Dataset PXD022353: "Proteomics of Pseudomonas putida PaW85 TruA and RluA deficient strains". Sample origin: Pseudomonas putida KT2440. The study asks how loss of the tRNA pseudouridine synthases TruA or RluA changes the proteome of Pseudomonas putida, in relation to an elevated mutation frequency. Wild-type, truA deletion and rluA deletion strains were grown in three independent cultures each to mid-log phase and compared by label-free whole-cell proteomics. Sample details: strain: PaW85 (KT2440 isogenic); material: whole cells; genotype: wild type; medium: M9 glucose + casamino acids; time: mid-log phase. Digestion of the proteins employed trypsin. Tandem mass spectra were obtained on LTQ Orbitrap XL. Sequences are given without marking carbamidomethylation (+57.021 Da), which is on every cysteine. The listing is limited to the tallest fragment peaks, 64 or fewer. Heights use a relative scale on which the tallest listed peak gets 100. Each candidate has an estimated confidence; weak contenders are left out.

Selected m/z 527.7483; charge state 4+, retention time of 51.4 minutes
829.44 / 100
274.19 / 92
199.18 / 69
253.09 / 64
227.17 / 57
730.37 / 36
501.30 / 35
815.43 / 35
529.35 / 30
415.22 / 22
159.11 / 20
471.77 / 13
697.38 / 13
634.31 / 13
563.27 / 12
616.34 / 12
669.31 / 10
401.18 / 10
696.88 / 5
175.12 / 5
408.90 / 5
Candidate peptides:
1. DHAGGDESDVRVVHASSDVR | high, 90%
Modifications: none | Elemental formula: C84H134N30O34 | Calculated mass: 2106.9679 Da | Error: -1.8 ppm | Bonds covered: 7 of 19 | From protein: Anti-sigma F factor antagonist (PP_4364, Q88ET9) | Location: 67-86 | Residues whose order the peaks leave open: D1-H2, A3-D9, V10-V13, S16-D18
Assignments:
* 274.19 = y2
* 253.09 = b2
* 634.31 = y6
* 563.27 = y5
* 669.31 = b13²⁺
* 175.12 = y1
* 408.90 = y11³⁺